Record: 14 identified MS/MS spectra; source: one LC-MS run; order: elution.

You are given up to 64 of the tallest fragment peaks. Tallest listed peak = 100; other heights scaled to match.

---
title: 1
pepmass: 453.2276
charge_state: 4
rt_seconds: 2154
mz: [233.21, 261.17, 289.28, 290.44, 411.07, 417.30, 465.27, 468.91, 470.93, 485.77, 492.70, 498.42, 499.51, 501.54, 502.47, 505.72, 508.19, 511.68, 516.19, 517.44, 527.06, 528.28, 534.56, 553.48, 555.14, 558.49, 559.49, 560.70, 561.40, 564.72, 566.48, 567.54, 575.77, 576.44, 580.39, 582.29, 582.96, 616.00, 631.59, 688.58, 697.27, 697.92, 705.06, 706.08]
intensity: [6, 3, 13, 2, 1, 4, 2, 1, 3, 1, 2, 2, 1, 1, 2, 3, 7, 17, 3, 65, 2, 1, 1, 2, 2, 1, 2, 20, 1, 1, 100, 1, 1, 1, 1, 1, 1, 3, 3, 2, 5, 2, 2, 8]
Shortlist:
1. IFGSNKNKPEDYQGGR	0.99
Precursor mass error: +0.4 ppm
Intensity explained: 78%
Assigned peaks: 289.28: y3; 417.30: y4; 517.44: y14 3+; 566.48: y15 3+; 261.17: b2; 616.00: b11 2+; 697.27: b12 2+; 233.21: a2; 511.68: y14-H2O 3+ or y14-NH3 3+; 560.70: y15-H2O 3+ or y15-NH3 3+

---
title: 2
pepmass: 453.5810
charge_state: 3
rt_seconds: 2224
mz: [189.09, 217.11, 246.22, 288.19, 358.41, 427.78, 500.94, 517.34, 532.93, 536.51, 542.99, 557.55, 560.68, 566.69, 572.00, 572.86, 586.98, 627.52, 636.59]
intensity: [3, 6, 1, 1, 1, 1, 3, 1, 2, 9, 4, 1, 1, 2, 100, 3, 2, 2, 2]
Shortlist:
1. SEAANLAAAGKEVK	0.90
Precursor mass error: +0.8 ppm
Intensity explained: 83%
Assigned peaks: 500.94: y10 2+; 536.51: y11 2+; 572.00: y12 2+; 217.11: b2; 189.09: a2

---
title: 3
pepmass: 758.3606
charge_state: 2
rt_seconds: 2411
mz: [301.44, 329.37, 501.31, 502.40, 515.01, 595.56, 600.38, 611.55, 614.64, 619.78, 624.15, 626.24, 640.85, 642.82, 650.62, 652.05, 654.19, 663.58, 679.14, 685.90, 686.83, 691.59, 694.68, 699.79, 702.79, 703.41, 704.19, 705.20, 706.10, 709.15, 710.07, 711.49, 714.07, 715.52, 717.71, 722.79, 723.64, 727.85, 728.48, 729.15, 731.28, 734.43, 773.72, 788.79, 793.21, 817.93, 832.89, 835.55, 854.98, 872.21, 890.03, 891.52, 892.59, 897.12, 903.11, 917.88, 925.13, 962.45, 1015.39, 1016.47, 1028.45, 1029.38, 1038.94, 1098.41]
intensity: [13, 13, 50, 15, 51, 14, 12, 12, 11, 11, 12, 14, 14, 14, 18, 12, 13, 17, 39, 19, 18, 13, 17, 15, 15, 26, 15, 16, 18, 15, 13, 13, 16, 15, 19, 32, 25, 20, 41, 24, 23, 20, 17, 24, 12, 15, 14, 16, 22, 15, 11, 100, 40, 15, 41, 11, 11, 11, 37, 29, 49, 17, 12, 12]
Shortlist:
1. SGDEVHYQVTAGPR	0.99
Precursor mass error: -3.1 ppm
Intensity explained: 34%
Assigned peaks: 329.37: y3; 501.31: y5; 600.38: y6; 728.48: y7; 891.52: y8; 1028.45: y9; 515.01: y9 2+; 1015.39: b9; 502.40: y5 M+1; 892.59: y8 M+1; 1016.47: b9 M+1; 1029.38: y9 M+1

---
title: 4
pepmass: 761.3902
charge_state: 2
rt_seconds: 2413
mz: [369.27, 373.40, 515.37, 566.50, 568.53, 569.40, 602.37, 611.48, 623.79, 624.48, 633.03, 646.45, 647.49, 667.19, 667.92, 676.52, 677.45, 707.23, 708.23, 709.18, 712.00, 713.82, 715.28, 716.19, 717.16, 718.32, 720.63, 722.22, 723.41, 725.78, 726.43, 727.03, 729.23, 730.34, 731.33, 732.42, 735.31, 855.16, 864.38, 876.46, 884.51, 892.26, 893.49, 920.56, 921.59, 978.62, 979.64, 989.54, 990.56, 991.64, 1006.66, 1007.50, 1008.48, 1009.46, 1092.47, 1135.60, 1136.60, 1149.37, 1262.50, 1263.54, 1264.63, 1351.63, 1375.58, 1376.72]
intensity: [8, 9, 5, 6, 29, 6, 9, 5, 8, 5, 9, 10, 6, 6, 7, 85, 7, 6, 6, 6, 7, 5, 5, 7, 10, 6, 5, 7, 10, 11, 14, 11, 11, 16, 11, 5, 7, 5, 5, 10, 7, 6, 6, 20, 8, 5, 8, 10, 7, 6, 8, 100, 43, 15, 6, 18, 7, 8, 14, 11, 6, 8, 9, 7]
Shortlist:
1. AVSEKSC[Carbamidomethyl]NC[Carbamidomethyl]LLLK	0.99
Precursor mass error: -2.1 ppm
Intensity explained: 61%
Assigned peaks: 373.40: y3; 646.45: y5; 920.56: y7; 1007.50: y8; 1135.60: y9; 568.53: y9 2+; 633.03: y10 2+; 1351.63: y11; 676.52: y11 2+; 725.78: y12 2+; 515.37: b5; 602.37: b6; 876.46: b8; 1262.50: b11; 1375.58: b12; 989.54: y8-H2O; 717.16: y12-H2O 2+; 369.27: b4-H2O; 647.49: y5 M+1; 921.59: y7 M+1; 1008.48: y8 M+1; 1136.60: y9 M+1; 1263.54: b11 M+1; 1376.72: b12 M+1

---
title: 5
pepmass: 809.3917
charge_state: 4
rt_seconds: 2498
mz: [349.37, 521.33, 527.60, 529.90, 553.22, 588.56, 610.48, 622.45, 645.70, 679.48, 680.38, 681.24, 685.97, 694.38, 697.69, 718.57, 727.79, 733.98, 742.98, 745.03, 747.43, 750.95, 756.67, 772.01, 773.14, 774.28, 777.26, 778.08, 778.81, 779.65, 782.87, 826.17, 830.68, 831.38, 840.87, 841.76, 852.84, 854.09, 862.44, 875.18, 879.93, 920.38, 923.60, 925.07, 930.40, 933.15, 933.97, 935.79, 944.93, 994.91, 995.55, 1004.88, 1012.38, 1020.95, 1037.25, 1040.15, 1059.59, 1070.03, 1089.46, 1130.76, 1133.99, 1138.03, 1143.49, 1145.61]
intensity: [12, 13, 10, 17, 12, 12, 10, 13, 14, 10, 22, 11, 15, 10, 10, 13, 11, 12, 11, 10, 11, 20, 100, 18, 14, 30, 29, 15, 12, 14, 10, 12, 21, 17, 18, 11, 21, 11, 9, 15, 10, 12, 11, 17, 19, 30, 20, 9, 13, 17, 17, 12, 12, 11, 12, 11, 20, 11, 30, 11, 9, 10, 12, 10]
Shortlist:
1. [Acetyl]-M[Oxidation]EEGGRDKAPLQPQQPPATSPGSGDEKPSGK	0.90
Precursor mass error: +3.6 ppm
Intensity explained: 19%
Assigned peaks: 1145.61: y12; 756.67: y16 2+; 933.15: y19 2+; 685.97: b12 2+; 862.44: b15 2+; 994.91: b18 2+; 1138.03: y23 2+ or b21 2+

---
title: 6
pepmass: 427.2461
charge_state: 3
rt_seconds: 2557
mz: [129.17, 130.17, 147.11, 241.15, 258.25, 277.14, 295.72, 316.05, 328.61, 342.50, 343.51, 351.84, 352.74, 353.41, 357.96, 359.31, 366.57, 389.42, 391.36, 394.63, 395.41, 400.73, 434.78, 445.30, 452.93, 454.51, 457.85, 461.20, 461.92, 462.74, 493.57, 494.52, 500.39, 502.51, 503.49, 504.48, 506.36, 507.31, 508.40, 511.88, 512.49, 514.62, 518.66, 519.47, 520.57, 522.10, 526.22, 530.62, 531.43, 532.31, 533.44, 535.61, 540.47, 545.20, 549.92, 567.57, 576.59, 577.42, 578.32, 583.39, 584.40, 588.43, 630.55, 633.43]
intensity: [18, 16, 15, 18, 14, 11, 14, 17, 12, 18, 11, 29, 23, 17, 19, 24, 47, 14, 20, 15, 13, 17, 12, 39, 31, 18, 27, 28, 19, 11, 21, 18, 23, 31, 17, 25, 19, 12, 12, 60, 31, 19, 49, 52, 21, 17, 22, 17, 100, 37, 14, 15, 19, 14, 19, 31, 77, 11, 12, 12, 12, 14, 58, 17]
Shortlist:
1. KETYKVGDVLK	0.99
Precursor mass error: -1.5 ppm
Intensity explained: 29%
Assigned peaks: 147.11: y1; 531.43: y5; 630.55: y6; 316.05: y6 2+; 511.88: y9 2+; 576.59: y10 2+; 258.25: b2; 567.57: b10 2+; 359.31: y3 or b3; 532.31: y5 M+1

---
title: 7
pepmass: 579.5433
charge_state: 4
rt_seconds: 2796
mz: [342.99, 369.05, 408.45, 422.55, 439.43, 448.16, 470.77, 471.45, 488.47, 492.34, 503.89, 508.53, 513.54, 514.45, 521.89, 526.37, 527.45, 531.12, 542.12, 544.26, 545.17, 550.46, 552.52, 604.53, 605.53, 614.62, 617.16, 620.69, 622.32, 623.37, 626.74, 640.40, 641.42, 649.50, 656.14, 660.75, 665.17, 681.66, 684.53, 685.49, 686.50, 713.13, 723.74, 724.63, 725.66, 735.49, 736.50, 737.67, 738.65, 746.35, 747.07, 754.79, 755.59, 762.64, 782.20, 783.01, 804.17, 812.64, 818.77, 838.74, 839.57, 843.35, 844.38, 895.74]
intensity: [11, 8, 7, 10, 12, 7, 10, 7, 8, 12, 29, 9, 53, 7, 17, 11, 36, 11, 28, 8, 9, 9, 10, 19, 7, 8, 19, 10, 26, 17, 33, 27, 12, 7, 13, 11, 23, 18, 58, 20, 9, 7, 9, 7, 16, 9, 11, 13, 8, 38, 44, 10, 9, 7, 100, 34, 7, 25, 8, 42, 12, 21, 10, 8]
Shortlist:
1. KLNITREEQDTYALNSYTR	0.90
Precursor mass error: -4.9 ppm
Intensity explained: 30%
Assigned peaks: 439.43: y3; 526.37: y4; 640.40: y5; 614.62: b10 2+; 665.17: b11 2+; 746.35: b12 2+; 782.20: b13 2+; 838.74: b14 2+; 895.74: b15 2+; 626.74: b16 3+; 622.32: y5-H2O; 641.42: y5 M+1

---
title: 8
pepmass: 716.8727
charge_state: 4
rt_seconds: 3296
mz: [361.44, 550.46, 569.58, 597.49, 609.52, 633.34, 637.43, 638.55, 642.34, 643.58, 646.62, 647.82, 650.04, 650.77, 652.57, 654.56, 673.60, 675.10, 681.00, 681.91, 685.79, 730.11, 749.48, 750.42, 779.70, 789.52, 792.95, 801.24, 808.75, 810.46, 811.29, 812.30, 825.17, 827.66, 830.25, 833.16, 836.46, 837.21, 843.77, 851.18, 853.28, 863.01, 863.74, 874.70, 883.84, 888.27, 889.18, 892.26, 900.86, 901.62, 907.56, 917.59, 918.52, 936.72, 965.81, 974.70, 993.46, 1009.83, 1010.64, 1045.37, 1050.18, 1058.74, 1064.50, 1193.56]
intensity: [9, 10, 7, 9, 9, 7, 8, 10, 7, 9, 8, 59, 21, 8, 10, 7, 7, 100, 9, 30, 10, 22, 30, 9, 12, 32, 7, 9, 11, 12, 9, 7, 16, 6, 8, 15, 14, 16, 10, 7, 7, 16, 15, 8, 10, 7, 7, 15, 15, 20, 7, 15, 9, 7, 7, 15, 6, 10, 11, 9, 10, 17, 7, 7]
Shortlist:
1. TTNRYLPAFENVLKSHGQDYLVGNK	0.99
Precursor mass error: +0.0 ppm
Intensity explained: 24%
Assigned peaks: 993.46: y9; 609.52: y11 2+; 673.60: y12 2+; 730.11: y13 2+; 779.70: y14 2+; 836.46: y15 2+; 974.70: y17 2+; 1058.74: y19 2+; 888.27: y23 3+; 749.48: b6; 917.59: b8; 1064.50: b9; 1193.56: b10; 597.49: b10 2+; 654.56: b11 2+; 827.66: y15-H2O 2+; 750.42: b6 M+1; 918.52: b8 M+1

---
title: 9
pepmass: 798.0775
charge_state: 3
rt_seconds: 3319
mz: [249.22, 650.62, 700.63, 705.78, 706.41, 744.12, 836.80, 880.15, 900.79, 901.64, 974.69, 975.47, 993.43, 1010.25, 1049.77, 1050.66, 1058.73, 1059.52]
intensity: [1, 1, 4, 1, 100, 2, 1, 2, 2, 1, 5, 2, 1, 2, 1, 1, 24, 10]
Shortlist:
1. YLPAFENVLKSHGQDYLVGNK	0.90
Precursor mass error: -4.9 ppm
Intensity explained: 85%
Assigned peaks: 974.69: y17 2+; 1010.25: y18 2+; 1058.73: y19 2+; 706.41: y19 3+; 744.12: y20 3+; 700.63: b12 2+

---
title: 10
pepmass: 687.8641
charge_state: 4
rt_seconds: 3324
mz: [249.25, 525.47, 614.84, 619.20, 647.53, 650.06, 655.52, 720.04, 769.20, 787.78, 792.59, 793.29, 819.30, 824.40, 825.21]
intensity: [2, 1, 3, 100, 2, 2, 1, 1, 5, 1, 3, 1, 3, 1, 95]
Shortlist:
1. YLPAFENVLKSHGQDYLVGNKLSR	0.90
Precursor mass error: -4.4 ppm
Intensity explained: 44%
Assigned peaks: 792.59: y21 3+; 825.21: y22 3+

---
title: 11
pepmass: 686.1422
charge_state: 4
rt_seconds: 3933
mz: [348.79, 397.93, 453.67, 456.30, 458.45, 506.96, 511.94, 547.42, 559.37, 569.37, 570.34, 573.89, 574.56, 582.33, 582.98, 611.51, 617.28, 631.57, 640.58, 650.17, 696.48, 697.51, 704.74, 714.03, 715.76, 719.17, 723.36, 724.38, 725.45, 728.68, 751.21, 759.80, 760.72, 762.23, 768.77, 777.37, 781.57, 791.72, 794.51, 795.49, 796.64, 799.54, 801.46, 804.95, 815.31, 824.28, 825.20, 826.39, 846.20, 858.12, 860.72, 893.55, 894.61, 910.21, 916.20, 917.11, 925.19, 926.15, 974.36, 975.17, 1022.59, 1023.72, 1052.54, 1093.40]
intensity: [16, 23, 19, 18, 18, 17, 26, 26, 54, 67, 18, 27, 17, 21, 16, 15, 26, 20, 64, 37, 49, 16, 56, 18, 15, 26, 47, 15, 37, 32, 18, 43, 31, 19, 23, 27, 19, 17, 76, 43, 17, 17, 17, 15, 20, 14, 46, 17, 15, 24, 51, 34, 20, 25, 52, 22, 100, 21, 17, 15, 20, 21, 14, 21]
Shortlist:
1. RVAELPGAVEALQKVQEQVHTLLGR	0.99
Precursor mass error: +1.8 ppm
Intensity explained: 63%
Assigned peaks: 458.45: y4; 559.37: y5; 696.48: y6; 348.79: y6 2+; 795.49: y7; 1052.54: y9; 640.58: y11 2+; 704.74: y12 2+; 768.77: y13 2+; 825.20: y14 2+; 860.72: y15 2+; 925.19: y16 2+; 725.45: y20 3+; 456.30: b4; 569.37: b5; 723.36: b7; 794.51: b8; 397.93: b8 2+; 893.55: b9; 1022.59: b10; 511.94: b10 2+; 547.42: b11 2+; 781.57: b15 2+; 910.21: b17 2+; 1023.72: b19 2+; 728.68: b20 3+; 650.17: y17 3+ or b18 3+; 974.36: b18 2+ or y17 2+; 570.34: b5 M+1; 697.51: y6 M+1; 724.38: b7 M+1; 796.64: y7 M+1; 894.61: b9 M+1

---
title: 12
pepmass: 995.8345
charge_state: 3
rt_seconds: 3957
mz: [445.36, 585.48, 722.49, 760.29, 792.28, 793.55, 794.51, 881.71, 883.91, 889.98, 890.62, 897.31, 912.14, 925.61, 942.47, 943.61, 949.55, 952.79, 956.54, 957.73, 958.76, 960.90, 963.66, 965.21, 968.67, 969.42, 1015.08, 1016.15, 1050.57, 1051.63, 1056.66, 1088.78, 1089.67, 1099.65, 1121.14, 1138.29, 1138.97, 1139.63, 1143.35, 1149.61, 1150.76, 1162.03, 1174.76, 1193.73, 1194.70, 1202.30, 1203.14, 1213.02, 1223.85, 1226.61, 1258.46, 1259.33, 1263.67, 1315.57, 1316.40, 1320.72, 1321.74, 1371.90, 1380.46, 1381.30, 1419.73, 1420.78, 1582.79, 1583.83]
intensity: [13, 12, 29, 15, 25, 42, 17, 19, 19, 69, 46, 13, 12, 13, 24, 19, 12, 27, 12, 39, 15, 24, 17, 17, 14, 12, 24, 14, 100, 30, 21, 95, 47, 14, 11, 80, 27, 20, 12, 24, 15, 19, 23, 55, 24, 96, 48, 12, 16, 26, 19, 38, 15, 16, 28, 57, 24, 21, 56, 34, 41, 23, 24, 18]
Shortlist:
1. ILENIQVFDFTFSPEEM[Oxidation]KQLDALNK	0.99
Precursor mass error: -0.8 ppm
Intensity explained: 29%
Assigned peaks: 445.36: y4; 760.29: y13 2+; 883.91: y15 2+; 1015.08: y17 2+; 1088.78: y18 2+; 1138.29: y19 2+; 1202.30: y20 2+; 1315.57: y22 2+; 1380.46: y23 2+; 1320.72: b11; 957.73: y16 2+ or b8; 1321.74: b11 M+1

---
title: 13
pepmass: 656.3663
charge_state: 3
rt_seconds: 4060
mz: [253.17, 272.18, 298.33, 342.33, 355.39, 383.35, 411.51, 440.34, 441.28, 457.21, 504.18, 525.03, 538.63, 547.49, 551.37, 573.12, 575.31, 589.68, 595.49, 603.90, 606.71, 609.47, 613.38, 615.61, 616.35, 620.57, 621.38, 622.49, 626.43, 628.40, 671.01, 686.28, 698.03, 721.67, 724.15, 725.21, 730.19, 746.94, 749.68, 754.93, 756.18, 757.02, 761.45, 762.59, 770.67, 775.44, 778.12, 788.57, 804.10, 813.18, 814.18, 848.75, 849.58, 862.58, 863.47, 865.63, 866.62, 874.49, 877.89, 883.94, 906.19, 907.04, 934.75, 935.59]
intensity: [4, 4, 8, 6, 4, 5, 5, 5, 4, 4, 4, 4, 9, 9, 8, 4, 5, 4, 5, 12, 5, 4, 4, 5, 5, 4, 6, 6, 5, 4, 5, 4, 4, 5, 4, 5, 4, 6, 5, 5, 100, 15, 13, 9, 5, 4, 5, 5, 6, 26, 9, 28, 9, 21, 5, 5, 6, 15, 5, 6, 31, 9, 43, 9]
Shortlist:
1. VGDANPALQKVLDALDSIK	0.99
Precursor mass error: +1.8 ppm
Intensity explained: 53%
Assigned peaks: 575.31: y5; 761.45: y7; 874.49: y8; 551.37: y10 2+; 756.18: y14 2+; 813.18: y15 2+; 848.75: y16 2+; 906.19: y17 2+; 934.75: y18 2+; 272.18: b3; 457.21: b5; 866.62: b9; 547.49: b11 2+; 603.90: b12 2+; 628.40: y6-H2O; 538.63: b11-H2O 2+

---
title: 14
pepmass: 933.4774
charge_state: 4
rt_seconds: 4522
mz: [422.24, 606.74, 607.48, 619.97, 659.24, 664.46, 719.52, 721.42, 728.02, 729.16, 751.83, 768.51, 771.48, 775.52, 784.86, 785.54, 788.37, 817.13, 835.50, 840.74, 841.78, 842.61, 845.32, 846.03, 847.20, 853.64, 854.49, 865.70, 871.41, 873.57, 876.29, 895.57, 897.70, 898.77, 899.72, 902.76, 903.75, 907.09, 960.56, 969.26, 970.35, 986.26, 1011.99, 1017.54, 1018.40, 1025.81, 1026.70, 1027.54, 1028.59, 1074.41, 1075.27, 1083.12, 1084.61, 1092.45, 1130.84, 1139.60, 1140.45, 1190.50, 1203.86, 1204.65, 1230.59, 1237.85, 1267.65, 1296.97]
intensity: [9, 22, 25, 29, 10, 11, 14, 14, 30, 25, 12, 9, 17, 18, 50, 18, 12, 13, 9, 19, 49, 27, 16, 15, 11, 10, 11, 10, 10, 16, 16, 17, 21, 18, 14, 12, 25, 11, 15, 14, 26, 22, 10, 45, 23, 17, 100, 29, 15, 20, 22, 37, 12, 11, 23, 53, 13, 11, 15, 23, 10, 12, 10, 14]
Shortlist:
1. RPPTFGDASVIALELLNSGYEFDEGSIIFNRFR	0.90
Precursor mass error: +0.4 ppm
Intensity explained: 16%
Assigned peaks: 619.97: y10 2+; 969.26: y16 2+; 1203.86: y20 2+; 771.48: b7; 728.02: b14 2+; 784.86: b15 2+; 970.35: b19 2+; 721.42: y5-H2O; 835.50: y6-NH3

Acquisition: Taxon: Bos taurus. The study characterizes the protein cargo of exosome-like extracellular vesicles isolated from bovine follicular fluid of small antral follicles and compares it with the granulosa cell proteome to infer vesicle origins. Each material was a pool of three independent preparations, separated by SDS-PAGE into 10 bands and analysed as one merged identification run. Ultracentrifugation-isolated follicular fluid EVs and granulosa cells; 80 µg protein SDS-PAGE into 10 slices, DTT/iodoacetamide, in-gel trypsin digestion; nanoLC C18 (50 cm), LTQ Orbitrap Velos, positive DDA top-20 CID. Sample conditions: material: granulosa cells; setting: small antral follicles 3-6 mm; extract: SDS-PAGE 10 bands, in-gel trypsin digest. Peptides were produced with trypsin as the protease. The measurements were made on LTQ Orbitrap Velos. The fragment scans are low resolution (about ±0.5 m/z).